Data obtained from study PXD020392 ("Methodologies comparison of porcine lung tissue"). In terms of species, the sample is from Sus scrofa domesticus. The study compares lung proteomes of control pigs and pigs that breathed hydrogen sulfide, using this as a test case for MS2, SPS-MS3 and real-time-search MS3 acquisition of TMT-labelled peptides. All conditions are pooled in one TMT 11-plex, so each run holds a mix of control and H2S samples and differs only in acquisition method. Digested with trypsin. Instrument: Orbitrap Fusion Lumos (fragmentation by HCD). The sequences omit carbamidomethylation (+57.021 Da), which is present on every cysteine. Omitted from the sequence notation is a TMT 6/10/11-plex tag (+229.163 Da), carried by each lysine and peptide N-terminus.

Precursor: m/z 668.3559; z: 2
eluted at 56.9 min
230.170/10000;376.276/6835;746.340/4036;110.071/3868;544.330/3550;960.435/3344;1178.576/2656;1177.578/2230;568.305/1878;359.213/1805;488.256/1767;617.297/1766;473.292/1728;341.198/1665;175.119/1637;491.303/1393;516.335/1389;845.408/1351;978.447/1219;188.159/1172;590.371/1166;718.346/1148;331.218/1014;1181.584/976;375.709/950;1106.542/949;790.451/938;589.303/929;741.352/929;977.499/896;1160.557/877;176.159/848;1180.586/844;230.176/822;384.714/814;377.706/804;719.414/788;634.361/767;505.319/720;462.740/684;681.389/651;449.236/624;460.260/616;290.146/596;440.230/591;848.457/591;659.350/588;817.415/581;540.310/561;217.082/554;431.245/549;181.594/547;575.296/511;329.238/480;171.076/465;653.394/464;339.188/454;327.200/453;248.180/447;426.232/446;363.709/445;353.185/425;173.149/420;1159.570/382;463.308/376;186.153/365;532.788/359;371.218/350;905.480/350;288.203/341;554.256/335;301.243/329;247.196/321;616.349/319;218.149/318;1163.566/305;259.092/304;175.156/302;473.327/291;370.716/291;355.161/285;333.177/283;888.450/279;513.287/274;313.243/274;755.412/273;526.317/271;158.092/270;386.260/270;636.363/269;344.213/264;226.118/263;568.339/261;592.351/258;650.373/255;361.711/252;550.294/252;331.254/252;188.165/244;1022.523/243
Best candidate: EEEEVDK
Match probability: 99%
Next best: none
Mods: only the fixed ones | Elemental formula: C51[13C]8H96N10[15N]2O22 | Theoretical neutral mass: 1334.6971 Da | Matched intensity: 44% | Backbone bonds with an ion: 6 of 6 | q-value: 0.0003
Identified fragments: 230.170 is intact tag, 376.276 is y(1), 746.340 is b(4), 960.435 is b(6), 359.213 is b(1), 488.256 is b(2), 617.297 is b(3), 473.292 is y(2)-H2O, 491.303 is y(2), 845.408 is b(5), 590.371 is y(3), 718.346 is a(4), 331.218 is a(1), 589.303 is a(3), 977.499 is y(6), 719.414 is y(4), 460.260 is a(2), 848.457 is y(5), 659.350 is precursor-H2O 2+, 817.415 is a(5)